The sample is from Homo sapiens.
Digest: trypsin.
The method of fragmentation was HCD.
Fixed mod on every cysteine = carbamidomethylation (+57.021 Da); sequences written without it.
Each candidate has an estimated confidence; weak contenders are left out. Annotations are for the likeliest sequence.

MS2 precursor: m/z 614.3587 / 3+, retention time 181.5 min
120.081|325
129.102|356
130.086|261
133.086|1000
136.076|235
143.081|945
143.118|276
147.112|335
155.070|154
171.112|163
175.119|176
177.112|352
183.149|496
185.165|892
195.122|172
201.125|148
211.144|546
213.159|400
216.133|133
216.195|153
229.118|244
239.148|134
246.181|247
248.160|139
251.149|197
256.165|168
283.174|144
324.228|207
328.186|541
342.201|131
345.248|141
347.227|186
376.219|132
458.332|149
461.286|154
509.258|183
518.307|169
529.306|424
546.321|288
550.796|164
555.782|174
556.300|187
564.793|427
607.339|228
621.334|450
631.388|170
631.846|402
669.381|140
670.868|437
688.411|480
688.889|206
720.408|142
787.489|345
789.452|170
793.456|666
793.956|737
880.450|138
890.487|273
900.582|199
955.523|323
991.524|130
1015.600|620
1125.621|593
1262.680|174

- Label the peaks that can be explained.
  147.112,y1
246.181,y2
345.248,y3
458.332,y4
955.523,y9
1125.621,y11
1262.680,y12
631.846,y12^2
793.456,y15^2
529.306,y15^3
143.081,b1
256.165,b2
129.102,y1-18
130.086,y1-17
324.228,int. LPI
461.286,int. PILH
518.307,int. PILHG
631.388,int. PILHGL
793.956,y15^2 iso1

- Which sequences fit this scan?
  #1 (carb)-VLPILHGLGTDSHLVVK (99%)